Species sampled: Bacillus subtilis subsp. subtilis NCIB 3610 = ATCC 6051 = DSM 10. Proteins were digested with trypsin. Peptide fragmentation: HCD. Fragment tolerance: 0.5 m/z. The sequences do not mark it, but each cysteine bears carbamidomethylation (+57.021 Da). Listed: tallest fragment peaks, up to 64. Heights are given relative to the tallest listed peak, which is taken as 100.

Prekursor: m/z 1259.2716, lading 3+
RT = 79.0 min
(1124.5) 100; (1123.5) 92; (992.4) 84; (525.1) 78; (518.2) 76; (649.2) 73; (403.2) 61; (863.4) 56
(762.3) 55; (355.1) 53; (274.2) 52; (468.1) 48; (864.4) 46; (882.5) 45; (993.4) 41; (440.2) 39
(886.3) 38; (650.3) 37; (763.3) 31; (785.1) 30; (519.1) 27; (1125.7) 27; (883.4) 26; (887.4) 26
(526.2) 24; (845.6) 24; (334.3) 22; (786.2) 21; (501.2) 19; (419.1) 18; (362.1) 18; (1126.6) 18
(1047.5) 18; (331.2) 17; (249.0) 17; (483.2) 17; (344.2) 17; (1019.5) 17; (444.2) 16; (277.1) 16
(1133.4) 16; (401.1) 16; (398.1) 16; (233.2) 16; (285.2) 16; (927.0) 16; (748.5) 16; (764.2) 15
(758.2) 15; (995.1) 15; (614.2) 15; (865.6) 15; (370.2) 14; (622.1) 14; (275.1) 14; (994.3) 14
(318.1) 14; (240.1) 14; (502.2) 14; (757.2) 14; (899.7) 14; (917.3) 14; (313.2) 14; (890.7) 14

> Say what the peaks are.
1123.5 = y9, 992.4 = y8, 525.1 = b5, 518.2 = y4, 649.2 = y5, 403.2 = y3, 863.4 = y7, 762.3 = y6, 355.1 = b3, 274.2 = y2, 468.1 = b4, 882.5 = b16++, 993.4 = y8 isotope, 886.3 = b8, 650.3 = y5 isotope, 763.3 = y6 isotope, 519.1 = y4 isotope, 887.4 = b8 isotope, 526.2 = b5 isotope, 501.2 = y4-NH3, 1047.5 = b20++, 622.1 = b6, 240.1 = b2

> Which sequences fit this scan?
1) [-17.0265]-QQDLGPYTPSHTVDQLSEGGLGLYLMETLMDEVR (99%)